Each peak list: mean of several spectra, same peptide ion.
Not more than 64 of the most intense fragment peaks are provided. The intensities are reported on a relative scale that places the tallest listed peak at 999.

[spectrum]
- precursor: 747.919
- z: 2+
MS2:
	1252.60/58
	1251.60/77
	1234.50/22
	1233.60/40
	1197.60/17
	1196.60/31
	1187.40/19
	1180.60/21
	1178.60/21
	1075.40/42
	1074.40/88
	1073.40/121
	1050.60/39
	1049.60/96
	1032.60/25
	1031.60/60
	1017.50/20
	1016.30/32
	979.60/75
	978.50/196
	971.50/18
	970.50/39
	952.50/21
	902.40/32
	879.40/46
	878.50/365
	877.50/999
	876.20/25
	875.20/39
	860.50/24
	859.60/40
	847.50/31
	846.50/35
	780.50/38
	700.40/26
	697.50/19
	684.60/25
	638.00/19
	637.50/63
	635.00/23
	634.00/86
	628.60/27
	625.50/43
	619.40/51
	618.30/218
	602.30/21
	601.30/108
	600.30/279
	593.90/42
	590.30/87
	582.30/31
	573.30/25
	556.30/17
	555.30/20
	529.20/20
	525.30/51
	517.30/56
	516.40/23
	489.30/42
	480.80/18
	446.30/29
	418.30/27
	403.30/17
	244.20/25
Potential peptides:
  GGIAFATPPGTPLAPK	very strong, 99%
Modifications: none
Theoretical neutral mass: 1493.8242 Da
Matched intensity: 73%
Backbone bonds with an ion: 8 of 15
Fragment annotation:
877.50  y9
878.50  y9 13C
600.30  b7-H2O
618.30  b7
978.50  y10
601.30  b7-H2O 13C
1049.60  y11
590.30  a7
1251.60  b14
979.60  y10 13C
1031.60  y11-H2O
1252.60  b14 13C
517.30  b6
525.30  y5
619.40  b7 13C
489.30  a6
1233.60  b14-H2O
970.50  b11
1050.60  y11 13C
780.50  y8
1196.60  y12
446.30  b5
418.30  a5
244.20  y2
1234.50  b14-H2O 13C
1178.60  y12-H2O
952.50  b11-H2O
1180.60  b13
971.50  b11 13C
1197.60  y12 13C

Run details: Sampled organism(s): Escherichia coli. Fragmentation type: CID. MS2 resolution: low (0.5 m/z tolerance).